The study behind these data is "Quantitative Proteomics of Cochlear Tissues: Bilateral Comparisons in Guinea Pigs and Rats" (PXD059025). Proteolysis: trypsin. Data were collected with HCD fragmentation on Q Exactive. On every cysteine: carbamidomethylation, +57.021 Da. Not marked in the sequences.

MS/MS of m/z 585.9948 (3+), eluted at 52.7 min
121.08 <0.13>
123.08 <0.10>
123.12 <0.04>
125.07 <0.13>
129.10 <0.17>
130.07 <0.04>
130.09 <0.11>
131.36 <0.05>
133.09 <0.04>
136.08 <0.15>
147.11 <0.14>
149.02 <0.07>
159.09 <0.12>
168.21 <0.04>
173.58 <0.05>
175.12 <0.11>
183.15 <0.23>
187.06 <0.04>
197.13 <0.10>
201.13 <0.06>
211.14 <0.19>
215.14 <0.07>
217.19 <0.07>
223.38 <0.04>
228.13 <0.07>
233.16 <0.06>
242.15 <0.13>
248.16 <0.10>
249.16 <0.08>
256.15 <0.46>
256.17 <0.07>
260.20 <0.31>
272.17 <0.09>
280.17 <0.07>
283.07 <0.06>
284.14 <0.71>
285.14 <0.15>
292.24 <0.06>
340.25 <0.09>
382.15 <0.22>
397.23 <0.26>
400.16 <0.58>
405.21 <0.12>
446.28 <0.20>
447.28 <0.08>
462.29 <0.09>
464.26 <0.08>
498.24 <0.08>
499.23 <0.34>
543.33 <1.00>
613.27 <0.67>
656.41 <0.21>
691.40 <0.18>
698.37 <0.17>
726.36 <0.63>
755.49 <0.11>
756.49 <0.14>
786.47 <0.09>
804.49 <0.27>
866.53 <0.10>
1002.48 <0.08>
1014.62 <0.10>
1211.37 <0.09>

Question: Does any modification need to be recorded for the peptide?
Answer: No modification to report.

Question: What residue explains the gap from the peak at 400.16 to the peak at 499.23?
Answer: Difference 99.07, in line with valine (V) (residue mass 99.07).

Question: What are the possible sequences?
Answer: DFHVNLFQVLPWLK (very strong, 99%)

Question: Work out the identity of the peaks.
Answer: 129.10: y1-H2O; 130.09: y1-NH3; 147.11: y1; 159.09: imm(W); 183.15: int(LP-CO); 211.14: int(LP); 228.13: int(NL); 256.15: int(PW-CO); 260.20: y2; 272.17: y4^2; 284.14: int(PW); 382.15: b3-H2O; 397.23: int(LPW); 400.16: b3; 446.28: y3; 464.26: int(HVNL); 499.23: b4; 543.33: y4; 613.27: b5; 656.41: y5; 698.37: a6; 726.36: b6; 755.49: y6; 866.53: y7-NH3

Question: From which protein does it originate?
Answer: Complement factor B (CFB, H0VUK8, Cavia porcellus), residues 742 to 755.

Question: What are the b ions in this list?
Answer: b3, b4, b5 and b6.